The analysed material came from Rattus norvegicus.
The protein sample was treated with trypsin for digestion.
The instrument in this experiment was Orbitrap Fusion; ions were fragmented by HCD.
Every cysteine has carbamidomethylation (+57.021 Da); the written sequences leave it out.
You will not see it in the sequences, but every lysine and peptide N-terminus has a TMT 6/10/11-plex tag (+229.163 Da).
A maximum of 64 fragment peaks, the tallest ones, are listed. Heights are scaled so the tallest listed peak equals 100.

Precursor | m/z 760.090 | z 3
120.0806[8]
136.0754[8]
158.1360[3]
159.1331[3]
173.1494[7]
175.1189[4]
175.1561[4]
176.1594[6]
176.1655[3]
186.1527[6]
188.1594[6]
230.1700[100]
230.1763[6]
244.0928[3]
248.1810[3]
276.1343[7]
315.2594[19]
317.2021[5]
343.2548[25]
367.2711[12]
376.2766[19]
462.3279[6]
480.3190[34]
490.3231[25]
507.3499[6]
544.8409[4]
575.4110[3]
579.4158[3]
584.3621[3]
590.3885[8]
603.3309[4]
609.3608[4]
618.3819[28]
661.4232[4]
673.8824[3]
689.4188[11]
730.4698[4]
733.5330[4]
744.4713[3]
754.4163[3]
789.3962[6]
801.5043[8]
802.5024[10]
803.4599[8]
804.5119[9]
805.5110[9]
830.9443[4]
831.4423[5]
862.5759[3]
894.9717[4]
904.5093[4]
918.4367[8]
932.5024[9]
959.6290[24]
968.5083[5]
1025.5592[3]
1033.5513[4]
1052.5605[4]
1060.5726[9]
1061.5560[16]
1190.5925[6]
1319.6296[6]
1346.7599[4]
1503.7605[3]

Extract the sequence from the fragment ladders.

The precursor's neutral mass is 2277.248 Da, given m/z 760.090 and charge 3+.

y ladder as read from the C-terminus, with water plus a proton (19.018) as the base:
y1 376.2766: +357.2588 = K(+229.16)
y2 733.5330: +357.2564 = K(+229.16)
y3 862.5759: +129.0429 = E
y4 959.6290: +97.0531 = P
y? 1346.7599: +387.1309 = unidentified residues
From: last y ion; to: whole peptide (MH+); difference: 931.50 = unidentified residues

From the N-terminus, the b series, with one proton (1.007) as its origin:
b1 343.2548: +342.2475 = L/I with the terminal +229.16
b2 490.3231: +147.0683 = F
b3 618.3819: +128.0588 = Q
b4 689.4188: +71.0369 = A
b5 803.4599: +114.0411 = N
b6 932.5024: +129.0425 = E
b7 1061.5560: +129.0536 = E
b8 1190.5925: +129.0365 = E
b9 1319.6296: +129.0371 = E

The matching peptide is LFQANEEEEPEKK; 2277.246 Da is its calculated mass. Caveat: nothing in these steps tells L from I.

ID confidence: 0.99
Labelled peaks: 120.0806 -> immonium F, 230.1700 -> tag ion, 244.0928 -> internal NE, 276.1343 -> internal FQ, 315.2594 -> a1, 343.2548 -> b1, 367.2711 -> y2^2+, 376.2766 -> y1, 462.3279 -> a2, 480.3190 -> y4^2+, 490.3231 -> b2, 544.8409 -> y5^2+, 584.3621 -> internal PEK, 590.3885 -> a3, 609.3608 -> y6^2+, 618.3819 -> b3, 661.4232 -> a4, 673.8824 -> y7^2+, 689.4188 -> b4, 733.5330 -> y2, 754.4163 -> precursor-NH3^3+, 803.4599 -> b5, 830.9443 -> y10^2+, 831.4423 -> y10^2+ M+1, 862.5759 -> y3, 894.9717 -> y11^2+, 904.5093 -> a6, 932.5024 -> b6, 959.6290 -> y4, 968.5083 -> y12^2+, 1033.5513 -> a7, 1061.5560 -> b7, 1190.5925 -> b8, 1319.6296 -> b9, 1346.7599 -> y7